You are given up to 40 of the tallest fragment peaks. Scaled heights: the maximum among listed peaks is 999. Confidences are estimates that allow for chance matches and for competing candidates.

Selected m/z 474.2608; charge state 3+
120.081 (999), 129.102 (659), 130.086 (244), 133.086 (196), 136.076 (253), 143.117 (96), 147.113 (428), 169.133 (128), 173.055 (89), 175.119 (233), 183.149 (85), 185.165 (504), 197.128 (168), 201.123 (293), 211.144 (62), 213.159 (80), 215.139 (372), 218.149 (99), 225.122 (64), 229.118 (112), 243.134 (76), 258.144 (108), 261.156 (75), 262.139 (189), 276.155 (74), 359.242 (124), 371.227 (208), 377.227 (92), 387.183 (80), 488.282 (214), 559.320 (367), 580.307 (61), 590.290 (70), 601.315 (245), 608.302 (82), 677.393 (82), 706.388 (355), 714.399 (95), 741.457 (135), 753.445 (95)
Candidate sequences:
#1 LVELDHLPVEEK 0.90
Modifications: none | Calculated monoisotopic mass: 1419.7609 Da | Mass error: -0.3 ppm | Explained intensity: 31% | Cleavages seen: 5 of 11 | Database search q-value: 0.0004 | Residues whose order the peaks leave open: L1-V2, E3-H6, P8-E10
Annotation:
ion	m/z
y1-H2O	129.10
y1-NH3	130.09
y1	147.11
a2	185.17
b2	213.16
y2-H2O	258.14
y2	276.16
y3-H2O	387.18
y5	601.32
y6	714.40

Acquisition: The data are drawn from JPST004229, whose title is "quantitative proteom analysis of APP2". Taxon: Arabidopsis thaliana. Digestion of the proteins employed trypsin. Fragment spectra were generated by HCD and measured on Orbitrap Exploris 480.